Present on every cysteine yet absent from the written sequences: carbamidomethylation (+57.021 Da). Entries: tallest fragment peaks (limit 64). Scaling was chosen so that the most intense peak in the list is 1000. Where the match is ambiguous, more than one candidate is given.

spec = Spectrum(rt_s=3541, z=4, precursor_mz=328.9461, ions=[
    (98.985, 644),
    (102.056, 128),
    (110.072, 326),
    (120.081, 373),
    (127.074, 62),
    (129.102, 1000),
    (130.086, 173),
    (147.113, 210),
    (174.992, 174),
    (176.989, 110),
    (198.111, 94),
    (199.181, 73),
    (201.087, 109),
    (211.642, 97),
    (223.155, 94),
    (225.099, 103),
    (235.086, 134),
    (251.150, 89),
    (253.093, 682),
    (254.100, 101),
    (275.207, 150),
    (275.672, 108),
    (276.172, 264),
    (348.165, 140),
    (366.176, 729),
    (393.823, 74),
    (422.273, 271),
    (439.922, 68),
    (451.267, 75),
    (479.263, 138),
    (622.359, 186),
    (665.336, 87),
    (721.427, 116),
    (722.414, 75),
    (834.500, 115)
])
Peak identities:
102.056	Imm-E
110.072	Imm-H
120.081	Imm-F
129.102	y1-H2O
130.086	y1-NH3
147.113	y1
199.181	a2
211.642	y3^2
275.207	y2
366.176	internal IDH
422.273	y3
451.267	a4
479.263	b4
622.359	y5
721.427	y6
834.500	y7
Ranking: {"IIDHLVAEFKK": "99%"}
Mods: none
Chemical formula: C62H101N15O16
Calculated monoisotopic mass: 1311.7551 Da
Precursor error: +0.2 ppm
Matched intensity: 56%
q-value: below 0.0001
Organism: Streptococcus pneumoniae
Neutral mass: 1311.755 Da

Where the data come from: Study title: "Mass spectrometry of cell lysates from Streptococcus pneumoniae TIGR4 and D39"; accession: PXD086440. The study's record names Streptococcus pneumoniae TIGR4 and Streptococcus pneumoniae D39. For digestion, trypsin was used. The mass spectrometer used for acquisition was Q Exactive HF.